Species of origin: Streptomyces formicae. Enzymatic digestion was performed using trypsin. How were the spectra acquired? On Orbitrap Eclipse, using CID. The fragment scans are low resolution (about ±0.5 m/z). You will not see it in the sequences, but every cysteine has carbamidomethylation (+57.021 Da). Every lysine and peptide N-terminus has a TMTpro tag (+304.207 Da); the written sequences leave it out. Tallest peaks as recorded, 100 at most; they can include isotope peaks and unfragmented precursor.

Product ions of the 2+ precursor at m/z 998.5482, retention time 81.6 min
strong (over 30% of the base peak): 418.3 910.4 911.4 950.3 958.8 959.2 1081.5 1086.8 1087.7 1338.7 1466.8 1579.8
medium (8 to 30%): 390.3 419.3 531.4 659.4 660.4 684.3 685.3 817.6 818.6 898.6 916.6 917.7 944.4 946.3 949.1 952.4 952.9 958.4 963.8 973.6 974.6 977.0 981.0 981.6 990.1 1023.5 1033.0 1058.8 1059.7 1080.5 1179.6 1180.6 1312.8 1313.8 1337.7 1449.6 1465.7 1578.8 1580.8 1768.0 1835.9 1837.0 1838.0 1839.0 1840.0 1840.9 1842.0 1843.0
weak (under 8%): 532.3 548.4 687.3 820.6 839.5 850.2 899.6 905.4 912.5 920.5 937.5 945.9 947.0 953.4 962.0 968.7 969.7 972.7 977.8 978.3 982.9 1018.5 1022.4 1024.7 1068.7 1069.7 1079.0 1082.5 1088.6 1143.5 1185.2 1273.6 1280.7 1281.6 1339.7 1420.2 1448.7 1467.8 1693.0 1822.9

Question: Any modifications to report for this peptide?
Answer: No modifications to list.

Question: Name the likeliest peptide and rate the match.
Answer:
- ILQGTVGIPETGGMYR (prob. 98%)

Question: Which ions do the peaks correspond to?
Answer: 684.3 y(6), 910.4 y(8), 1023.5 y(9), 1080.5 y(10), 1179.6 y(11), 1280.7 y(12), 1337.7 y(13), 1465.7 y(14), 1578.8 y(15), 418.3 b(1), 531.4 b(2), 659.4 b(3), 817.6 b(5), 916.6 b(6), 973.6 b(7), 1086.8 b(8), 1312.8 b(10), 1448.7 y(14)-NH3, 898.6 b(6)-H2O, 1068.7 b(8)-H2O, 390.3 a(1), 419.3 b(1) isotope, 532.3 b(2) isotope, 660.4 b(3) isotope, 818.6 b(5) isotope, 1024.7 y(9) isotope, 1313.8 b(10) isotope

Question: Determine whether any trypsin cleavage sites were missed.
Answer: None.

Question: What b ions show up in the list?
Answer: b1, b2, b3, b5, b6, b7, b8 and b10.